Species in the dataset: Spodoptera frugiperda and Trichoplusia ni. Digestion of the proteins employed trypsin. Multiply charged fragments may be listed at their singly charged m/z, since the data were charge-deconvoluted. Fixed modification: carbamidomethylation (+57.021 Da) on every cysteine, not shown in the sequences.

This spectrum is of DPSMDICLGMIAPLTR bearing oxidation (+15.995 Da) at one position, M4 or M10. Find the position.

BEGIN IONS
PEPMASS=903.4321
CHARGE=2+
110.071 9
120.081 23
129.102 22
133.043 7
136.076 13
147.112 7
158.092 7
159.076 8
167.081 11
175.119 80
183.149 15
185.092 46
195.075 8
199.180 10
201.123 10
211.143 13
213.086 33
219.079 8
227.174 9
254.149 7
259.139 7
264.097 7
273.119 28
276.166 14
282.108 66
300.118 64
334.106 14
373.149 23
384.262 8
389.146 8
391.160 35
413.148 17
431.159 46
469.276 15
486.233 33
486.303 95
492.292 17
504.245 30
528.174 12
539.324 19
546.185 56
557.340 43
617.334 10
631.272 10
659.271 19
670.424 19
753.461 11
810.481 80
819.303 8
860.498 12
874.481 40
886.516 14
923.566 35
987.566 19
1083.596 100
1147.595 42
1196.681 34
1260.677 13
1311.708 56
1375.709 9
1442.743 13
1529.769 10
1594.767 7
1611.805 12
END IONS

The site that agrees with b4 at 431.159, b5 at 546.185 and y10 at 1147.595 is M10 and not M4. The modification is located at M10, i.e. DPSMDICLGM[Oxidation]IAPLTR.

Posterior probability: 99%
Assigned peaks: {"y1 +R": 175.119, "y2 +T": 276.166, "y4 +PL": 486.303, "y5 +A": 557.340, "y6 +I": 670.424, "y8 +GM[Oxidation]": 874.481, "y9 +L": 987.566, "y10 +C": 1147.595, "y11 +I": 1260.677, "y12 +D": 1375.709, "b2 +DP": 213.086, "b3 +S": 300.118, "b4 +M": 431.159, "b5 +D": 546.185, "b6 +I": 659.271, "b7 +C": 819.303, "y1-17": 158.092, "y2-17": 259.139, "y4-17": 469.276, "y5-18": 539.324, "y7-64": 753.461, "y8-64": 810.481, "y9-64": 923.566, "y10-64": 1083.596, "y11-64": 1196.681, "y12-64": 1311.708, "y13-64": 1442.743, "b2-18": 195.075, "b3-18": 282.108, "b4-18": 413.148, "b5-18": 528.174, "a2": 185.092, "a6": 631.272, "PL-28 internal": 183.149, "PL internal": 211.143, "SM internal": 219.079, "SMD internal": 334.106, "DIC internal": 389.146, "C(cam) immonium": 133.043}